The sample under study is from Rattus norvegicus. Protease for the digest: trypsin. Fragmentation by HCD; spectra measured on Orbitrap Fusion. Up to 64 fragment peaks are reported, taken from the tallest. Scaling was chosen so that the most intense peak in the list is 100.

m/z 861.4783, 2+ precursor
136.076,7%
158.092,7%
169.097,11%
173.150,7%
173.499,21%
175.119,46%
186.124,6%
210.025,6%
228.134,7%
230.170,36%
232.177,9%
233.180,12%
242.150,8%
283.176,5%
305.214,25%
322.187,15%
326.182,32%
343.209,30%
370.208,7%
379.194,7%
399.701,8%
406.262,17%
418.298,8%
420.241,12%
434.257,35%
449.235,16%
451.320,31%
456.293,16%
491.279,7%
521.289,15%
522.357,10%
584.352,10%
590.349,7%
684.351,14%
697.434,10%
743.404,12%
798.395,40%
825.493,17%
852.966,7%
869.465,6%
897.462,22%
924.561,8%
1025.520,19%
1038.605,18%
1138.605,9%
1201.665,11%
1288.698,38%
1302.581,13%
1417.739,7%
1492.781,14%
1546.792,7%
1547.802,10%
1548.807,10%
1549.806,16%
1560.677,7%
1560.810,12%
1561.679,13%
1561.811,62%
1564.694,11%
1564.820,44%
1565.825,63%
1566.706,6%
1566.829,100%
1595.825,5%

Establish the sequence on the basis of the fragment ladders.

For the precursor at m/z 861.4783 in charge state 2+, the neutral mass is 1720.942 Da.

y series from the C-terminal end, starting value H2O + H+ (19.018):
y1 175.119: +156.101 = R
y3 343.209: +168.090 = tentatively A + P, order unknown
y4 456.293: +113.084 = L/I
y5 584.352: +128.059 = Q
y6 697.434: +113.082 = L/I
y7 825.493: +128.059 = Q
y8 924.561: +99.068 = V
y9 1038.605: +114.044 = N
y10 1201.665: +163.060 = Y
y11 1288.698: +87.033 = S
Interval from the last y ion to the full peptide (MH+): 433.25 = E with the terminal +304.21

b ladder as read from the N-terminus, with a proton (1.007) as the base:
b1 434.257: +433.250 = E with the terminal +304.21
b2 521.289: +87.032 = S
b3 684.351: +163.062 = Y
b4 798.395: +114.044 = N
b5 897.462: +99.067 = V
b6 1025.520: +128.058 = Q
b7 1138.605: +113.085 = L/I

That gives [+304.2071]-ESYNVQLQL[gap 168.090]R; these steps do not settle the rest. Each L may be isoleucine.

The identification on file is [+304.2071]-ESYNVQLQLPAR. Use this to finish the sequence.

168.090: PA, 168.090 by calculation
Total: 1720.943 Da calculated, 1720.942 Da from the precursor.

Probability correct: 99%
Peak labels: 136.076 [Imm-Y], 158.092 [y1-NH3], 175.119 [y1], 305.214 [tag ion], 326.182 [y3-NH3], 343.209 [y3], 370.208 [internal-QLQ], 406.262 [a1], 434.257 [b1], 456.293 [y4], 521.289 [b2], 584.352 [y5], 684.351 [b3], 697.434 [y6], 798.395 [b4], 825.493 [y7], 852.966 [parent-NH3++], 869.465 [a5], 897.462 [b5], 924.561 [y8], 1025.520 [b6], 1038.605 [y9], 1138.605 [b7], 1201.665 [y10], 1288.698 [y11]